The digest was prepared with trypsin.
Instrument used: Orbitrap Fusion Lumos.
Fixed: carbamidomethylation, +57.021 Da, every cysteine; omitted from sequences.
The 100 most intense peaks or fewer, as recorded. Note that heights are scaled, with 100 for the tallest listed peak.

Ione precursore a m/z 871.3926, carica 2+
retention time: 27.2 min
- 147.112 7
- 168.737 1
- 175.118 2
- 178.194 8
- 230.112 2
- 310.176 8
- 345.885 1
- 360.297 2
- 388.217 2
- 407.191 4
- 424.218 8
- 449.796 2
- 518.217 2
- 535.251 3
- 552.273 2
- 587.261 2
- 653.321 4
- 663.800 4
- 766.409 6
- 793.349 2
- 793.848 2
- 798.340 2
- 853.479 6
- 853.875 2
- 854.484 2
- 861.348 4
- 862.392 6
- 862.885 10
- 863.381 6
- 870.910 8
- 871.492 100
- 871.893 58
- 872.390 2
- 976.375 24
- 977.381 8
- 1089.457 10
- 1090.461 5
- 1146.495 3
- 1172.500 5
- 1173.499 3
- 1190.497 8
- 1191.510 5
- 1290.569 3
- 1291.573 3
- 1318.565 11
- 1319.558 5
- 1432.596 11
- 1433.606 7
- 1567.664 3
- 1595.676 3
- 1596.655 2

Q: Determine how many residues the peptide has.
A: It has 15 residues.

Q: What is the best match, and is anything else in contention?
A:
- GVGSDRCEDITQNYK [99%]

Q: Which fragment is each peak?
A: 147.11 = y1; 310.18 = y2; 424.22 = y3; 552.27 = y4; 653.32 = y5; 766.41 = y6; 663.80 = y10^2+; 793.35 = y13^2+; 861.35 = b8; 976.38 = b9; 1089.46 = b10; 1190.50 = b11; 1318.57 = b12; 1432.60 = b13; 1595.68 = b14; 798.34 = b14^2+; 407.19 = y3-17; 535.25 = y4-17; 1567.66 = y13-18; 1172.50 = b11-18; 1290.57 = a12; 862.39 = precursor-18^2+; 862.89 = precursor-17^2+; 230.11 = internal TQ; 793.85 = y13^2+ isotope; 863.38 = precursor-17^2+ isotope; 977.38 = b9 isotope; 1090.46 = b10 isotope; 1173.50 = b11-18 isotope; 1191.51 = b11 isotope; 1291.57 = a12 isotope; 1319.56 = b12 isotope; 1433.61 = b13 isotope